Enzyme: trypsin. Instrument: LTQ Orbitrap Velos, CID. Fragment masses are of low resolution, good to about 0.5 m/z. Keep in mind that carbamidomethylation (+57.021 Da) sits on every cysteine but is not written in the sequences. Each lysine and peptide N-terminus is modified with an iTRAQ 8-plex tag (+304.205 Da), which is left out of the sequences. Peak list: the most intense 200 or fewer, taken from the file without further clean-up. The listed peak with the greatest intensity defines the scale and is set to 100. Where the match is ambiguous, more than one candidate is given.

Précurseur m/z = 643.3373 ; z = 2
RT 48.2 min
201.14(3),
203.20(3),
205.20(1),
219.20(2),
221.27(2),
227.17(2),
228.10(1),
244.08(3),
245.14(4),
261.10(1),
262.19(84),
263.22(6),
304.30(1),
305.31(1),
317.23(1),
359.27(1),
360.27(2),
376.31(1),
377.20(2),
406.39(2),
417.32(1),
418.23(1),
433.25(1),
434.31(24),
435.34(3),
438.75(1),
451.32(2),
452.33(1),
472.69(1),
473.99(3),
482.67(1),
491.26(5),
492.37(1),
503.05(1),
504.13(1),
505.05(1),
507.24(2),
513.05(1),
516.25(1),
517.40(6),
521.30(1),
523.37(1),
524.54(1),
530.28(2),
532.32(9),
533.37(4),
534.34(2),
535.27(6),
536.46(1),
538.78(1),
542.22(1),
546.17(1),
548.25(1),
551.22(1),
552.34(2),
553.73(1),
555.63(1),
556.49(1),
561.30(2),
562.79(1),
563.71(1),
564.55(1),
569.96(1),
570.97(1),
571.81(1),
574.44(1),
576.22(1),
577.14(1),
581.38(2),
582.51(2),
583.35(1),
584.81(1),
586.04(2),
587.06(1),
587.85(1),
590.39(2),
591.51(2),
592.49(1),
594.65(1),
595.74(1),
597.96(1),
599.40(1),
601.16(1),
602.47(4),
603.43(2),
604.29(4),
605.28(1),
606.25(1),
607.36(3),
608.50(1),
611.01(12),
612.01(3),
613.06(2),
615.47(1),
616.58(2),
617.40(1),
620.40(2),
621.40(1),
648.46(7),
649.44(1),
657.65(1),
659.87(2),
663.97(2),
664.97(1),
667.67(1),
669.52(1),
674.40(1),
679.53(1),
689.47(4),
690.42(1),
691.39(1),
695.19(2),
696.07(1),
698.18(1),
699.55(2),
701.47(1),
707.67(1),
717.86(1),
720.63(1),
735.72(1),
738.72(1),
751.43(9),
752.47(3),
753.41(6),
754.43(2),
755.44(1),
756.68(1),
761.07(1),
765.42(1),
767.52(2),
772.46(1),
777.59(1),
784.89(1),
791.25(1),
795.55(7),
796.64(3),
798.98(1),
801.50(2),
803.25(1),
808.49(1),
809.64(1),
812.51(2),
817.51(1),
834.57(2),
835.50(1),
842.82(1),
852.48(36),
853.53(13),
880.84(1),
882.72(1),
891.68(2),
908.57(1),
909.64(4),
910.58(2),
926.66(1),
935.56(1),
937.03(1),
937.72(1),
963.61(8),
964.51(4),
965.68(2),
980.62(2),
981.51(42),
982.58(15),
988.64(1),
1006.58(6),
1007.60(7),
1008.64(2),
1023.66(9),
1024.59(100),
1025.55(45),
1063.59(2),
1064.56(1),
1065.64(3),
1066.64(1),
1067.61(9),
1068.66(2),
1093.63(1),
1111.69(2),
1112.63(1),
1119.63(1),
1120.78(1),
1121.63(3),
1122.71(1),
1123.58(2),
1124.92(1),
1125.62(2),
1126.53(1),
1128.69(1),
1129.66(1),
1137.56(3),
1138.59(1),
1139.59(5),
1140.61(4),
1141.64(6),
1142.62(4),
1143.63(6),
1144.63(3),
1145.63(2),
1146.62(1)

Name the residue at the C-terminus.
R = arginine.

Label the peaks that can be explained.
- y2, 262.19
- y3, 377.20
- y4, 491.26
- y6, 751.43
- y7, 852.48
- b1, 434.31
- b2, 535.27
- b3, 648.46
- b4, 795.55
- b5, 909.64
- b6, 1024.59
- b7, 1111.69
- y2-17, 245.14
- b2-18, 517.40
- b6-18, 1006.58
- b6-17, 1007.60
- a1, 406.39
- b1 isotope, 435.34
- y4 isotope, 492.37
- b2 isotope, 536.46
- b3 isotope, 649.44
- y6 isotope, 752.47
- b4 isotope, 796.64
- y7 isotope, 853.53
- b5 isotope, 910.58
- b6-17 isotope, 1008.64
- b6 isotope, 1025.55
- b7 isotope, 1112.63

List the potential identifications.
1) ETLFNDSR	confident